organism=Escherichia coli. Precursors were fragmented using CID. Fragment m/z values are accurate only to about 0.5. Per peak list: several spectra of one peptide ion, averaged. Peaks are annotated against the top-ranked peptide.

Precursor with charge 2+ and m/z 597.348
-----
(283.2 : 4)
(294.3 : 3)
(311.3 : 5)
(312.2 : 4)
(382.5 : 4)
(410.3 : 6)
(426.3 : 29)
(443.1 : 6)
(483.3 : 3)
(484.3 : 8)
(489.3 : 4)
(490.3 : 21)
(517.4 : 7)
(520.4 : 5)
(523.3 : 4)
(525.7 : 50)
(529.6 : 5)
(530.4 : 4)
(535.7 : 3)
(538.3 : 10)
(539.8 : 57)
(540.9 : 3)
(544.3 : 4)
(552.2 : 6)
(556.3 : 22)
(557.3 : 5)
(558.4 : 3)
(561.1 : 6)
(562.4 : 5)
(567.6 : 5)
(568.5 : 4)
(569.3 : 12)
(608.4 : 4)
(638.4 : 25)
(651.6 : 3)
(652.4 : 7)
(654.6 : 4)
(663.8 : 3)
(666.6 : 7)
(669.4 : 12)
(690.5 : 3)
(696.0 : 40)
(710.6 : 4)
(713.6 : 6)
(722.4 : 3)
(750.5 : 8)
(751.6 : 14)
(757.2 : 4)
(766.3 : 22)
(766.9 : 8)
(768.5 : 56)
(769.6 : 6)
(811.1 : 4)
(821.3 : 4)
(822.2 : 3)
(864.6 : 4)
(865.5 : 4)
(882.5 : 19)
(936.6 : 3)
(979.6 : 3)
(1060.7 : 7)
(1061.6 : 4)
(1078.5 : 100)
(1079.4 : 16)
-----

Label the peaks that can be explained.
y3 +PVP (312.2) | y6 +LVN (638.4) | y7 +L (751.6) | y9 +GQ (936.6) | b6 (556.3) | b7 +L (669.4) | b8 +V (768.5) | b9 +N (882.5) | b10 +P (979.6) | b11 +V (1078.5) | b6-H2O (538.3) | b7-NH3 (652.4) | b8-H2O (750.5) | b9-H2O (864.6) | b9-NH3 (865.5) | b11-H2O (1060.7) | y4 or b5-NH3 (426.3) | b6 M+1 (557.3) | b8 M+1 (769.6) | b11 M+1 (1079.4)

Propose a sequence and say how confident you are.
GSIGQLLVNPVP [99%]

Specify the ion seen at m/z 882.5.
That peak, m/z 882.5, is b9: the first 9 residues (GSIGQLLVN), charge 1+.

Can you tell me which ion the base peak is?
The ion b11 gives the peak at m/z 1078.5; it corresponds to the first 11 residues (GSIGQLLVNPV), charge 1+.

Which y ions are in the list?
y3, y6, y7 and y9.